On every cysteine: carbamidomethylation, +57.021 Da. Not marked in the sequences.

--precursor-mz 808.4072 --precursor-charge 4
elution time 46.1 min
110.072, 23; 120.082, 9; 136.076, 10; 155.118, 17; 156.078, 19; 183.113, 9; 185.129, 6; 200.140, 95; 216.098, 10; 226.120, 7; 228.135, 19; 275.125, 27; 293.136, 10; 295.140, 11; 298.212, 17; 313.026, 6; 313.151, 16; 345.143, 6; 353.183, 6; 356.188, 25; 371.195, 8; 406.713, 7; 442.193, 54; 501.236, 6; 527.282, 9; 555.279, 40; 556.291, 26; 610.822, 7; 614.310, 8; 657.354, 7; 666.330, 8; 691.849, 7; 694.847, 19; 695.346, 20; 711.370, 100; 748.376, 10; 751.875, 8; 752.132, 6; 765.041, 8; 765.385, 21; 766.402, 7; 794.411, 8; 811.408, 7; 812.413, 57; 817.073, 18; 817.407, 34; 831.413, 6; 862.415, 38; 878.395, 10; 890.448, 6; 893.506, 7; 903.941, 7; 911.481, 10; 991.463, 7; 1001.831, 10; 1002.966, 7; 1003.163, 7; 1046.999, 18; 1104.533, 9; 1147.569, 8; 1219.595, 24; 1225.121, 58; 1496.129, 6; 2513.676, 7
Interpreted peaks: 110.072: immonium H | 120.082: immonium F | 156.078: y1 | 185.129: int(LA) | 200.140: a2 | 216.098: int(SQ) | 226.120: int(PQ) | 228.135: b2 | 275.125: y2-H2O | 293.136: y2 | 295.140: int(PSQ-H2O) | 313.151: int(PSQ) | 345.143: int(SQE) | 353.183: int(QEL-H2O) | 356.188: y6^2 | 371.195: int(QEL) | 406.713: y7^2 | 442.193: int(PSQE) | 501.236: y4 | 555.279: int(PSQEL) | 614.310: y5 | 711.370: y6 | 765.385: y14^2 | 794.411: y7-H2O | 812.413: y7 | 817.073: y22^3 | 817.407: y22^3+i | 890.448: y16^2 | 911.481: y8 | 1001.831: y27^3 | 1225.121: y22^2
Top hit: NLPSQELPQEDSLLHGQFSQAVTPLAHHH
Conf.: 90%
Competing matches: none close
PTMs: none
Elemental formula: C142H216N42O45
Mass error: +2.9 ppm
Bond coverage: 11 of 28
Species: Homo sapiens
Precursor neutral mass: 3229.600 Da
Order not shown by the fragments: N1-L2, P3-L7, P8-L13, L14-H15, G16-A21, A26-H27

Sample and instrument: The analysed material came from Homo sapiens. Ion dissociation was performed by HCD.